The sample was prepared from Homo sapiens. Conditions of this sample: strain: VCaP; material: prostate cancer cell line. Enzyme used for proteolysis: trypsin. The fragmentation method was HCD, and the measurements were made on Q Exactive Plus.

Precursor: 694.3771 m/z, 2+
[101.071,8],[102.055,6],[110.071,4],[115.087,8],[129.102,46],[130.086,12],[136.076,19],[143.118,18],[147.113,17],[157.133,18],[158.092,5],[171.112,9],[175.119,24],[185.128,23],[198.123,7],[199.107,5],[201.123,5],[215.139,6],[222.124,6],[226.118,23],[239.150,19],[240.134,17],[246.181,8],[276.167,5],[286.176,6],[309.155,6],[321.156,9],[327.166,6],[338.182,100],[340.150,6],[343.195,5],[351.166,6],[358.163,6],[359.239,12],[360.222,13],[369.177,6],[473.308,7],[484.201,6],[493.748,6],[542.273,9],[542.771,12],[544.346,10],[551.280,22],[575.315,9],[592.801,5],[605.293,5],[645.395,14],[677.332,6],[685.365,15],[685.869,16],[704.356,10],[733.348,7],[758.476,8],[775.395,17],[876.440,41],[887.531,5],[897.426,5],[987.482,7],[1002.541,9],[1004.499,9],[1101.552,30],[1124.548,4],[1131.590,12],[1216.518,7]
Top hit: QKEDELTALNVK
Assignment confidence: very high
Modifications: none | Calculated mass: 1386.7355 Da | Matched intensity: 34% | Observed mass: 1386.740 Da | Stretches of unproven order: Q1-K2, D4-E5
Peak annotations:
[101.071,8] [a1],[102.055,6] [imm(E)],[110.071,4] [?],[115.087,8] [?],[129.102,46] [y1-H2O],[130.086,12] [y1-NH3],[136.076,19] [?],[143.118,18] [?],[147.113,17] [y1],[157.133,18] [?],[158.092,5] [?],[171.112,9] [?],[175.119,24] [?],[185.128,23] [?],[198.123,7] [?],[199.107,5] [?],[201.123,5] [?],[215.139,6] [?],[222.124,6] [?],[226.118,23] [?],[239.150,19] [b2-H2O],[240.134,17] [b2-NH3],[246.181,8] [y2],[276.167,5] [?],[286.176,6] [?],[309.155,6] [?],[321.156,9] [?],[327.166,6] [?],[338.182,100] [?],[340.150,6] [int DEL-H2O],[343.195,5] [y3-NH3],[351.166,6] [?],[358.163,6] [int DEL],[359.239,12] [?],[360.222,13] [y3],[369.177,6] [b3-NH3],[473.308,7] [y4],[484.201,6] [b4-NH3],[493.748,6] [?],[542.273,9] [?],[542.771,12] [?],[544.346,10] [y5],[551.280,22] [?],[575.315,9] [?],[592.801,5] [?],[605.293,5] [?],[645.395,14] [y6],[677.332,6] [?],[685.365,15] [p-H2O²⁺],[685.869,16] [p-H2O²⁺+i],[704.356,10] [?],[733.348,7] [?],[758.476,8] [y7],[775.395,17] [?],[876.440,41] [?],[887.531,5] [?],[897.426,5] [b8-H2O],[987.482,7] [?],[1002.541,9] [y9],[1004.499,9] [?],[1101.552,30] [?],[1124.548,4] [b10-H2O],[1131.590,12] [y10],[1216.518,7] [?]
Likely interfering peptide: ALTPQTAETDAIR, charge 2, m/z 693.87; its peaks: 175.119 y1, 185.128 b2, 286.176 b3, 359.239 y3, 575.315 y5, 704.356 y6, 775.395 y7, 876.440 y8, 1004.499 y9, 1101.552 y10